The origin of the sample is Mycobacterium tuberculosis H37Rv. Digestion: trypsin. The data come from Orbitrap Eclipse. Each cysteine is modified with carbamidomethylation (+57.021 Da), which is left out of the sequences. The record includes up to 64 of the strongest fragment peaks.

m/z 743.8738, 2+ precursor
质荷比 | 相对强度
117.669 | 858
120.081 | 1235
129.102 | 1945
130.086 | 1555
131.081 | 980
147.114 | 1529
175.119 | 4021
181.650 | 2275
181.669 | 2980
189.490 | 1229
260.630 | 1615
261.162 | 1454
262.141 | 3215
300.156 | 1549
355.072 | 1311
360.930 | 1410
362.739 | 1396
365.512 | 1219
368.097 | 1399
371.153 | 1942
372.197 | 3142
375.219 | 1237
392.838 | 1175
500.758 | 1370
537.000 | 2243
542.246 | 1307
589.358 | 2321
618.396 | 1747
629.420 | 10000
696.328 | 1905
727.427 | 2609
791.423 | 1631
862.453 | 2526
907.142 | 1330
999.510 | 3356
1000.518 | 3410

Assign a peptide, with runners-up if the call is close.
SATEVHASDLTLDK
Confidence: 99%

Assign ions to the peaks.
- y1, 147.11
- y2, 262.14
- y3, 375.22
- y5, 589.36
- y7, 791.42
- y8, 862.45
- y9, 999.51
- b7, 696.33
- y1-H2O, 129.10
- y1-NH3, 130.09
- b4-H2O, 371.15
- a2, 131.08
- y9 iso1, 1000.52

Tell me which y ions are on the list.
y1, y2, y3, y5, y7, y8 and y9.

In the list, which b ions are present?
b7.